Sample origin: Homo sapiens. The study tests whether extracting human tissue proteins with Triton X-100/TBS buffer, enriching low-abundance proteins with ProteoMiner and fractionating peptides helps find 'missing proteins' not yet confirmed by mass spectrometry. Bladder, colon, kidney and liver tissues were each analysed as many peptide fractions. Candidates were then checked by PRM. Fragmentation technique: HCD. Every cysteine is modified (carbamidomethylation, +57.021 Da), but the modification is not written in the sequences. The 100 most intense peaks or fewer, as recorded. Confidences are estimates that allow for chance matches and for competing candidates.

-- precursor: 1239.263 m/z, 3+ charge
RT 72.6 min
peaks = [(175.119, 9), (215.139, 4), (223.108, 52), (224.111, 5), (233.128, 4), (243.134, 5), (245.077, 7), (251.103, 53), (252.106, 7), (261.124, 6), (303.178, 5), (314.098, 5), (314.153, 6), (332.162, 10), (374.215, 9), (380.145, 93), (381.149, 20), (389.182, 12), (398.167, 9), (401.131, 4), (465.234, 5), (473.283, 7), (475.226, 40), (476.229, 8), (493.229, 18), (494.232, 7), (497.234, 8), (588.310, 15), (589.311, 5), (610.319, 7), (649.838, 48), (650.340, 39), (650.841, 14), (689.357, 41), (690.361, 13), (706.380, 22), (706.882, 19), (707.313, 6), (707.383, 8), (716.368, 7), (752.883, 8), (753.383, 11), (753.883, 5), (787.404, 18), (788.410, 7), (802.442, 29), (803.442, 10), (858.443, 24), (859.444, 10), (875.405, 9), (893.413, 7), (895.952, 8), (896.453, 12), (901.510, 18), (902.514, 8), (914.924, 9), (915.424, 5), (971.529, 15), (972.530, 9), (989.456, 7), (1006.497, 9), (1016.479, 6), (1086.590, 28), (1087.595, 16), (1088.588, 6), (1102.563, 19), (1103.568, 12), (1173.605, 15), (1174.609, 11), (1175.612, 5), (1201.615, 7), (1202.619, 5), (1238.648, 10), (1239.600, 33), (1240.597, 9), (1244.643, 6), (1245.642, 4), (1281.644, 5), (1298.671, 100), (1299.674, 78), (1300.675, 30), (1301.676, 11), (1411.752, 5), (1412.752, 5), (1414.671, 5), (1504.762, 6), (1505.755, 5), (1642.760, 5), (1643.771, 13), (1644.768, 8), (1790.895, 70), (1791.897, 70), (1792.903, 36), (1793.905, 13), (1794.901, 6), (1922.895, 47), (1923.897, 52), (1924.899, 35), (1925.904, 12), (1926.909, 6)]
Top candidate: LDFEQEMATAASSSSLEKSYELPDGQVITIGNER
Est. probability: 90%
Chemical formula: C158H251N41O60S
Share of listed intensity explained: 66%
Precursor neutral mass: 3714.767 Da
Fragment assignments:
mz,ion
175.119,y1
215.139,int(IT)
223.108,int(SY-CO)
224.111,int(SY-CO) iso1
243.134,int(LE)
251.103,int(SY)
252.106,int(SY) iso1
380.145,int(SYE)
381.149,int(SYE) iso1
398.167,int(PDGQ)
475.226,y4
476.229,y4 iso1
493.229,int(SYEL)
494.232,int(SYEL) iso1
497.234,int(PDGQV)
588.310,y5
589.311,y5 iso1
610.319,int(PDGQVI)
649.838,y12++
650.340,y12++ iso1
650.841,y12++ iso2
689.357,y6
690.361,y6 iso1
706.380,y13++
706.882,y13++ iso1
707.383,y13++ iso2
802.442,y7
803.442,y7 iso1
895.952,y16++
896.453,y16++ iso1
901.510,y8
902.514,y8 iso1
1086.590,y10
1087.595,y10 iso1
1201.615,y11
1202.619,y11 iso1
1281.644,y12-NH3
1298.671,y12
1299.674,y12 iso1
1300.675,y12 iso2
1301.676,y12 iso3
1411.752,y13
1412.752,y13 iso1
1790.895,y16
1791.897,y16 iso1
1792.903,y16 iso2
1793.905,y16 iso3